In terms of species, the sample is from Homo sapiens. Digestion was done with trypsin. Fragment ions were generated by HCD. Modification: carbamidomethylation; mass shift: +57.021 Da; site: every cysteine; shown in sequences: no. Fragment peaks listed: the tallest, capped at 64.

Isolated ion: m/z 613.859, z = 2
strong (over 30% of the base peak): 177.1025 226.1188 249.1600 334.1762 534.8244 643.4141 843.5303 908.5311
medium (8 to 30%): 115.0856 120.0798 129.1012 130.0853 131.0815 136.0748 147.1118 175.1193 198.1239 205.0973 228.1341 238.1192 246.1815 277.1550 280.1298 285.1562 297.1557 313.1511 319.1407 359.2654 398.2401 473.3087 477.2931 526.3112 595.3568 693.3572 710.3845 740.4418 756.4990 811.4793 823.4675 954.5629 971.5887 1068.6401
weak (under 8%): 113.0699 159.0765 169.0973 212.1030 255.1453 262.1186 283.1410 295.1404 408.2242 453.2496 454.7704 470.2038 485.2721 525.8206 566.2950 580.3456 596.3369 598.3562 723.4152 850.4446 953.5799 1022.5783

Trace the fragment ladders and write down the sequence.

Precursor (2+) at m/z 613.859: neutral mass 1225.703 Da.

y series | from C-terminus | start H2O + H+ (19.018):
y1 147.1118: +128.0940 = K
y2 246.1815: +99.0697 = V
y3 359.2654: +113.0839 = L/I
y4 473.3087: +114.0433 = N
y6 643.4141: +170.1054 = perhaps A + V, or G + L/I (order unknown)
y7 756.4990: +113.0849 = L/I
y8 843.5303: +87.0313 = S
y9 971.5887: +128.0584 = Q
y10 1068.6401: +97.0514 = P
Subtracting the last y ion from MH+: 158.07 = perhaps A + S, or G + T (order unknown)

Putting the steps together: <158.07>PQSL<170.1054>NLVK. This is not a full sequence. Each L may be isoleucine.

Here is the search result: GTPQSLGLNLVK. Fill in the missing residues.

- GT: calculated 158.069, observed 158.07
- GL: calculated 170.106, observed 170.1054
Total: 1225.703 Da calculated, 1225.703 Da from the precursor.

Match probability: 99%
Fragment ions: y1-H2O at 129.10, y1-NH3 at 130.09, a2 at 131.08, y1 at 147.11, b2 at 159.08, int. PQ-CO at 198.12, int. PQ at 226.12, a3 at 228.13, b3-H2O at 238.12, y2 at 246.18, int. GLN at 285.16, int. PQS-H2O at 295.14, int. PQS at 313.15, y3 at 359.27, int. LGLN at 398.24, y4 at 473.31, y9-H2O++ at 477.29, y10-H2O++ at 525.82, y10-NH3++ at 526.31, y10++ at 534.82, b6-H2O at 566.30, int. PQSLGL at 596.34, y6 at 643.41, y7 at 756.50, y8 at 843.53, b9-H2O at 850.44, y9-H2O at 953.58, y9-NH3 at 954.56, y9 at 971.59, y10 at 1068.64